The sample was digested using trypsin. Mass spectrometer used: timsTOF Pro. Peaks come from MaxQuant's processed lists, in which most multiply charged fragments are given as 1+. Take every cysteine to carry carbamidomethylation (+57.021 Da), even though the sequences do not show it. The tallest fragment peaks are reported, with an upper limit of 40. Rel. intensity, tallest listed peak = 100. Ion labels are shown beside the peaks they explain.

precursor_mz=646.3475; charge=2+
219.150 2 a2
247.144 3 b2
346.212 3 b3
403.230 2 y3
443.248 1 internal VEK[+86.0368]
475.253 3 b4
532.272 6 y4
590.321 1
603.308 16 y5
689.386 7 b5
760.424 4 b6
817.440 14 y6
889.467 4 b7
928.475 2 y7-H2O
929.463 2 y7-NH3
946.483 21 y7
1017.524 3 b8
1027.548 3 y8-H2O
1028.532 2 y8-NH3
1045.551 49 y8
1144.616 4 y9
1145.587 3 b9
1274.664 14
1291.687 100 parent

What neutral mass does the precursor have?
In daltons, 1290.680, from (m/z − 1.00728) × 2.

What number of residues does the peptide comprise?
It has 10 residues.

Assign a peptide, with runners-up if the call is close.
1. FVVEK[+86.0368]AEQQK, strong, 90%

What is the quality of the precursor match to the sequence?
A theoretical m/z of 646.3483 puts the error at -1.2 ppm.

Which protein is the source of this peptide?
Prohibitin 1 (Phb1, P67778), residues 198 to 207 (not unique: other genes encoding it, 1).

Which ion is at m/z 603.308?
The m/z 603.308 peak is y5, meaning the last 5 residues (AEQQK), charge 1+.

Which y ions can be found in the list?
y3, y4, y5, y6, y7, y8 and y9.